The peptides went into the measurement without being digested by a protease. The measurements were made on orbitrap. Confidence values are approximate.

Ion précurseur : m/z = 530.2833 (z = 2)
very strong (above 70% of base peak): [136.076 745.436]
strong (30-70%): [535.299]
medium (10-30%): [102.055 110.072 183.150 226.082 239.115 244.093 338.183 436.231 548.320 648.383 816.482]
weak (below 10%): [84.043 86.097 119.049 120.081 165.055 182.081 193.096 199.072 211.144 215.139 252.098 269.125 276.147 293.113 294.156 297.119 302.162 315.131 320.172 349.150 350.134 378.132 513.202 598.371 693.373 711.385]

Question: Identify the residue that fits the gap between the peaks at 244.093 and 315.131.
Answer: The spacing of 71.038 matches alanine (A), whose residue mass is 71.037.

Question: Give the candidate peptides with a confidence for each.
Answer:
1. ENAPIVNRF [0.99]

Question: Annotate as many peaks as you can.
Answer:
84.043: imm. E-H2O
86.097: imm. L/I
102.055: a1
120.081: imm. F
183.150: internal PI-CO
211.144: internal PI
226.082: b2-H2O
244.093: b2
297.119: b3-H2O
315.131: b3
436.231: y3
535.299: y4
648.383: y5
745.436: y6

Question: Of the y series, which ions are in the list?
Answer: y3, y4, y5 and y6.

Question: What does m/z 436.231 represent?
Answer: The ion at m/z 436.231 is y3, corresponding to the last 3 residues (NRF), charge 1+.

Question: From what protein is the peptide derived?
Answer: F-box only protein 38 (FBXO38, Q6PIJ6), residues 965 to 973.

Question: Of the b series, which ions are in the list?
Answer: b2 and b3.